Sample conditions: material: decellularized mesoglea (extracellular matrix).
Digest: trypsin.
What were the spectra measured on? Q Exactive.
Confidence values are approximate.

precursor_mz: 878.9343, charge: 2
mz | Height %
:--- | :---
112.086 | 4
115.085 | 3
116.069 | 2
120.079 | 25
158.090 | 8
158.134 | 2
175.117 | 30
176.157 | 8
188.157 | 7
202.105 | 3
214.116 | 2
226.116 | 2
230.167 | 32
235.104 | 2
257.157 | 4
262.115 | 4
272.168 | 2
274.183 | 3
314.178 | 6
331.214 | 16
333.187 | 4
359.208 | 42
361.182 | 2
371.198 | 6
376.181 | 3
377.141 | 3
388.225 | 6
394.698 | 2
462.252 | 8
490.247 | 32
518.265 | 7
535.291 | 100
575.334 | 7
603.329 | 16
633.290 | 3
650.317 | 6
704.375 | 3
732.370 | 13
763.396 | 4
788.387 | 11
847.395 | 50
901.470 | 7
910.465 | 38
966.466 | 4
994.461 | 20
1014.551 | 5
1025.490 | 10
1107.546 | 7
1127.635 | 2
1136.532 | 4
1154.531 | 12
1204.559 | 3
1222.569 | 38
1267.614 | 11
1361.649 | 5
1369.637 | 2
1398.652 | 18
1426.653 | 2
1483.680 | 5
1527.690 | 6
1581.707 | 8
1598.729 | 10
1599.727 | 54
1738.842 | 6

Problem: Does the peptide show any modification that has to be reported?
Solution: Yes, it has a TMT 6/10/11-plex tag on the N-terminus.

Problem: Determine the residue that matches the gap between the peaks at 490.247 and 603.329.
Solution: That is a gap of 113.082, so it matches leucine or isoleucine (L/I) (residue mass 113.084).

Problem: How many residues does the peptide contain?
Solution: It contains 13 residues.

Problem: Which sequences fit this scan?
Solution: (+229.16)-EMIEDFLDFGGVR, probable

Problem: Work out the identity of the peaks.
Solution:
* 535.291 = y5
* 847.395 = b5
* 359.208 = b1
* 910.465 = y8
* 1222.569 = b8
* 230.167 = cleaved tag
* 490.247 = b2
* 175.117 = y1
* 120.079 = immonium F
* 994.461 = b6
* 1398.652 = y12
* 603.329 = b3
* 331.214 = a1
* 732.370 = b4
* 1154.531 = y10
* 1267.614 = y11
* 1025.490 = y9
* 158.090 = y1-NH3
* 462.252 = a2
* 1107.546 = b7
* 575.334 = a3
* 518.265 = y5-NH3
* 388.225 = y4
* 371.198 = y4-NH3
* 314.178 = y3-NH3
* 650.317 = y6
* 1483.680 = b11
* 257.157 = y2-NH3
* 112.086 = immonium R-NH3
* 262.115 = internal FGG
* 966.466 = a6
* 763.396 = y7
* 704.375 = a4
* 633.290 = y6-NH3
* 376.181 = internal DFL
* 274.183 = y2
* 377.141 = internal DFGG
* 1204.559 = b8-H2O
* 1369.637 = b9
* 1426.653 = b10
* 214.116 = internal GGV
* 361.182 = internal FGGV

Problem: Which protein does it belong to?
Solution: Xaa-Pro dipeptidase (NEMVEDRAFT_v1g236342, A7RHF5), residues 438 to 450.

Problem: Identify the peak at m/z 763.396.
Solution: The signal at m/z 763.396 is annotated y7: the last 7 residues (LDFGGVR), charge 1+.

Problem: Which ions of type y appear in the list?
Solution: y1, y2, y4, y5, y6, y7, y8, y9, y10, y11 and y12.

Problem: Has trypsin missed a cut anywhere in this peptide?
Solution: The peptide contains none.